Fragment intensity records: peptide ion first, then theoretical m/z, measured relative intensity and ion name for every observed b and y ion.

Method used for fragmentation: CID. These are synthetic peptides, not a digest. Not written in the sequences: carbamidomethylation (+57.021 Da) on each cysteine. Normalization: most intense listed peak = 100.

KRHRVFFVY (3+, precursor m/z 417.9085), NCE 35
(143.105, 1%)[b2²⁺] (182.081, 15%)[y1] (281.150, 1%)[y2] (285.203, 1%)[b2]
(289.685, 1%)[b4²⁺] (339.220, 1%)[b5²⁺] (412.754, 1%)[b6²⁺] (422.262, 1%)[b3]
(428.218, 1%)[y3] (484.261, 1%)[y7²⁺] (486.288, 3%)[b7²⁺] (535.822, 100%)[b8²⁺]
(562.312, 1%)[y8²⁺] (575.286, 1%)[y4] (578.363, 1%)[b4] (674.355, 1%)[y5]
(677.432, 1%)[b5] (830.456, 1%)[y6] (967.515, 1%)[y7] (971.569, 1%)[b7]

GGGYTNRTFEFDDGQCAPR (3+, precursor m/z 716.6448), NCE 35
(252.123, 2%)[y4²⁺] (272.172, 15%)[y2] (316.153, 5%)[y5²⁺] (335.135, 6%)[b4]
(343.209, 18%)[y3] (353.667, 2%)[b7²⁺] (402.177, 13%)[y7²⁺] (436.183, 3%)[b5]
(459.690, 17%)[y8²⁺] (477.725, 6%)[b9²⁺] (503.239, 25%)[y4] (533.225, 48%)[y9²⁺]
(542.246, 24%)[b10²⁺] (550.226, 6%)[b6] (597.746, 28%)[y10²⁺] (615.781, 31%)[b11²⁺]
(631.298, 38%)[y5] (671.280, 24%)[y11²⁺] (673.294, 100%)[b12²⁺] (688.320, 79%)[y6]
(706.327, 27%)[b7] (721.804, 4%)[y12²⁺] (759.318, 13%)[b14²⁺] (803.346, 53%)[y7]
(807.374, 11%)[b8] (823.348, 21%)[b15²⁺] (856.876, 13%)[y14²⁺] (907.400, 30%)[y15²⁺]
(918.373, 50%)[y8] (938.881, 22%)[b17²⁺] (954.443, 21%)[b9] (988.931, 5%)[y16²⁺]
(1017.442, 3%)[y17²⁺] (1045.953, 2%)[y18²⁺] (1065.442, 24%)[y9] (1083.485, 25%)[b10]
(1194.484, 6%)[y10] (1230.554, 8%)[b11] (1341.553, 1%)[y11] (1345.581, 5%)[b12]
(1460.608, 1%)[b13] (1598.702, 1%)[y13]

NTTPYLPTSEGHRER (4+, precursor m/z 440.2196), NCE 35
(152.584, 1%)[y2²⁺] (175.119, 1%)[y1] (216.098, 7%)[b2] (218.786, 1%)[y5³⁺]
(290.811, 1%)[y7³⁺] (299.164, 1%)[y4²⁺] (304.162, 1%)[y2] (317.146, 1%)[b3]
(324.493, 1%)[y8³⁺] (327.675, 1%)[y5²⁺] (356.844, 100%)[y9³⁺] (392.196, 1%)[y6²⁺]
(394.539, 4%)[y10³⁺] (414.198, 2%)[b4] (435.712, 1%)[y7²⁺] (460.263, 1%)[y3]
(481.244, 13%)[y12³⁺] (485.572, 1%)[b13³⁺] (486.236, 5%)[y8²⁺] (514.927, 38%)[y13³⁺]
(534.763, 91%)[y9²⁺] (577.262, 26%)[b5] (591.305, 1%)[y10²⁺] (597.322, 1%)[y4]
(649.804, 1%)[b12²⁺] (654.343, 1%)[y5] (690.346, 9%)[b6] (721.363, 1%)[y12²⁺]
(771.887, 1%)[y13²⁺] (783.386, 1%)[y6] (787.398, 1%)[b7] (792.376, 1%)[b14²⁺]
(870.418, 1%)[y7] (975.478, 1%)[b9]

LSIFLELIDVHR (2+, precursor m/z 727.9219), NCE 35
(312.178, 18%)[y2] (314.207, 6%)[b3] (411.246, 36%)[y3] (441.246, 3%)[y7²⁺]
(461.276, 13%)[b4] (497.788, 3%)[y8²⁺] (526.273, 100%)[y4] (571.322, 42%)[y9²⁺]
(574.360, 7%)[b5] (627.864, 47%)[y10²⁺] (639.357, 81%)[y5] (671.380, 26%)[y11²⁺]
(703.403, 14%)[b6] (752.441, 68%)[y6] (816.487, 18%)[b7] (881.484, 100%)[y7]
(929.571, 8%)[b8] (994.568, 57%)[y8] (1044.598, 11%)[b9] (1141.636, 29%)[y9]
(1143.666, 11%)[b10] (1254.720, 3%)[y10] (1280.725, 19%)[b11] (1341.753, 1%)[y11]

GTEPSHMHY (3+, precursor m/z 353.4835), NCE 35
(159.076, 22%)[b2] (160.074, 1%)[y2²⁺] (182.081, 4%)[y1] (288.119, 1%)[b3]
(294.123, 1%)[y4²⁺] (305.135, 1%)[b6²⁺] (319.140, 1%)[y2] (337.639, 3%)[y5²⁺]
(370.655, 1%)[b7²⁺] (385.172, 1%)[b4] (386.166, 38%)[y6²⁺] (439.185, 3%)[b8²⁺]
(450.687, 100%)[y7²⁺] (472.204, 1%)[b5] (501.211, 2%)[y8²⁺] (587.240, 1%)[y4]
(609.263, 1%)[b6] (674.271, 1%)[y5] (771.324, 1%)[y6]